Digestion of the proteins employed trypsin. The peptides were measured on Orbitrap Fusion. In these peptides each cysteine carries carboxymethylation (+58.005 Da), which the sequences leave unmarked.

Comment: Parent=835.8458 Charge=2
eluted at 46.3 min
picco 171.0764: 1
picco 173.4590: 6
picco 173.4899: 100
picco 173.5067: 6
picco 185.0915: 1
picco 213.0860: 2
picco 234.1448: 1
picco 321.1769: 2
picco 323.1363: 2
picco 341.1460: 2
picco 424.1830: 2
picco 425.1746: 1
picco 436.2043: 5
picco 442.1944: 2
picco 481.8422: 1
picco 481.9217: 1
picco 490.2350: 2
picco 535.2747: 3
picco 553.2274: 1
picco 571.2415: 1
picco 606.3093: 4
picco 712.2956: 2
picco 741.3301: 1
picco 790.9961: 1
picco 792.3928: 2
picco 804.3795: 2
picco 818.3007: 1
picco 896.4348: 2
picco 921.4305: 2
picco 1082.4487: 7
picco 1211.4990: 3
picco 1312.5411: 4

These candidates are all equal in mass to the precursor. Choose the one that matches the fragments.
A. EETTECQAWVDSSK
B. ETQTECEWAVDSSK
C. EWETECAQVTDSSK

Candidate B. A count of matched b and y ions gives 5 for A, 10 for B and 3 for C.

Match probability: 99%
Peak labels: y(9) (1082.4487), y(4) (436.2043), y(11) (1312.5411), y(6) (606.3093), y(5) (535.2747), y(10) (1211.4990), b(4)-H2O (442.1944), y(7) (792.3928), y(8) (921.4305), b(2)-H2O (213.0860), y(3) (321.1769), b(3)-H2O (341.1460), y(12)-NH3^2 (712.2956), b(5)-H2O (571.2415), y(2) (234.1448)